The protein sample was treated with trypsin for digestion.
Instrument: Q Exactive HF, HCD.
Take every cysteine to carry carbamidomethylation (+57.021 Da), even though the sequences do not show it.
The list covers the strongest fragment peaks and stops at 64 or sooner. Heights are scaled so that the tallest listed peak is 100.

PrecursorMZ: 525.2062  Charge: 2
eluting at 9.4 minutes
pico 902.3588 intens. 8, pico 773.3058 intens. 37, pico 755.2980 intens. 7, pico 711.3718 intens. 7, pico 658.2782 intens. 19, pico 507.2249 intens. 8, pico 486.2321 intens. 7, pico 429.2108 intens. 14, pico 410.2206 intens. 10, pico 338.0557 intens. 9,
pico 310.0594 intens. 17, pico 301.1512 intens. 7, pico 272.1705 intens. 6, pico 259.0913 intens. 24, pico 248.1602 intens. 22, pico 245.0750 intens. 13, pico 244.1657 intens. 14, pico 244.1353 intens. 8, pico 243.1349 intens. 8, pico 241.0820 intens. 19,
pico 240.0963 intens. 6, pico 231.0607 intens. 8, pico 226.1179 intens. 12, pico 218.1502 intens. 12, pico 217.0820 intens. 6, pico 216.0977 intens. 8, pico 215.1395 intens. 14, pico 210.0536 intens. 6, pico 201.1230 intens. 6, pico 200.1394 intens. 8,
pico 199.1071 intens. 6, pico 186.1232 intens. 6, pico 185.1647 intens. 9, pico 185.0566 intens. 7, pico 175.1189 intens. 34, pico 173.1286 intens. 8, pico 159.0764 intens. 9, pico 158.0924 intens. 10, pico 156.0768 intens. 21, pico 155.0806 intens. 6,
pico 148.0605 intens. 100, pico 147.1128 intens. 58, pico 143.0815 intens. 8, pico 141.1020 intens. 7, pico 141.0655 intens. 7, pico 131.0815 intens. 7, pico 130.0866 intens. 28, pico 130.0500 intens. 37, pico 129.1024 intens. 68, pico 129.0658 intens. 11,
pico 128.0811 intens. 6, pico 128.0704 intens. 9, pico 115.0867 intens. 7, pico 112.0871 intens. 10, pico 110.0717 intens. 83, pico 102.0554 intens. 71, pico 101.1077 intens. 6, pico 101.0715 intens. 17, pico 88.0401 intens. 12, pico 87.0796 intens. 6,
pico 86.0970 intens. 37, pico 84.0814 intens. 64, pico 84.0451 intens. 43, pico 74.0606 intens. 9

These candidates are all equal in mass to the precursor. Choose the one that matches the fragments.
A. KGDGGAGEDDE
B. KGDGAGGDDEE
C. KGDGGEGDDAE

Answer B: KGDGAGGDDEE. The number of matched b and y ions is 5 for A, 8 for B and 4 for C.

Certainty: 99%
Marked peaks:
- imm. E-H2O, 84.05
- imm. K-NH3, 84.08
- imm. D, 88.04
- a1, 101.11
- imm. E, 102.06
- y1-H2O, 130.05
- y1, 148.06
- b2, 186.12
- y2-H2O, 259.09
- b3, 301.15
- b5, 429.21
- b6, 486.23
- b8, 658.28
- b9-H2O, 755.30
- b9, 773.31
- b10, 902.36